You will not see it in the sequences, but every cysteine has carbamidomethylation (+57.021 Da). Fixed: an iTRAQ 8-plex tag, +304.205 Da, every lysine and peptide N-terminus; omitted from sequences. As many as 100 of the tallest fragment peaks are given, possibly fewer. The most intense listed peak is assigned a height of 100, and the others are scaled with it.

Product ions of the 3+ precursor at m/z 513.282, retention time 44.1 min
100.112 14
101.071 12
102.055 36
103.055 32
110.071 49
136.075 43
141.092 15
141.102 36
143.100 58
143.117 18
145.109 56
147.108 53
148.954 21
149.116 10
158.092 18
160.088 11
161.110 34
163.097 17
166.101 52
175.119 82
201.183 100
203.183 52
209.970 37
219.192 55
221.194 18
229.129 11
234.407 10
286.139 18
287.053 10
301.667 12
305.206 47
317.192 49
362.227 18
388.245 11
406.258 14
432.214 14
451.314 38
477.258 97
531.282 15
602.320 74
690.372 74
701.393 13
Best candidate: GDVNFVAVDAAR
Conf.: 99%
Close rivals: -
Modifications: only the fixed ones
Molecular formula: C60[13C]7H108N19[15N]O21
Monoisotopic mass: 1536.8203 Da
Share of listed intensity explained: 34%
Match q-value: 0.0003
Order not shown by the fragments: V3-N4
Labelled peaks: 158.092 -> y1-NH3, 175.119 -> y1, 229.129 -> y2-NH3, 286.139 -> internal AVD, 301.667 -> y6++, 317.192 -> y3, 362.227 -> b1, 432.214 -> y4, 477.258 -> b2, 531.282 -> y5, 602.320 -> y6, 690.372 -> b4, 701.393 -> y7

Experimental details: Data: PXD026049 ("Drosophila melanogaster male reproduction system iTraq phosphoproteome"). Source organism: Drosophila melanogaster. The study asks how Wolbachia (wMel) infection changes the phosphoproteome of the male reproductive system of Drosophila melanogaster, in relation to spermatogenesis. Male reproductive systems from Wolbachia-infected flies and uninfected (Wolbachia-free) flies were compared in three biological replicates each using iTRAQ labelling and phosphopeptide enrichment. Conditions of this sample: material: male reproductive system (testis, accessory gland, ejaculatory duct, ejaculatory bulb); extract: TiO2 phosphopeptide enrichment; mixed conditions: Wolbachia wMel-infected and uninfected males, 3 replicates each. Digestion protease: trypsin. Fragmentation was carried out by HCD, with Q Exactive HF as the instrument.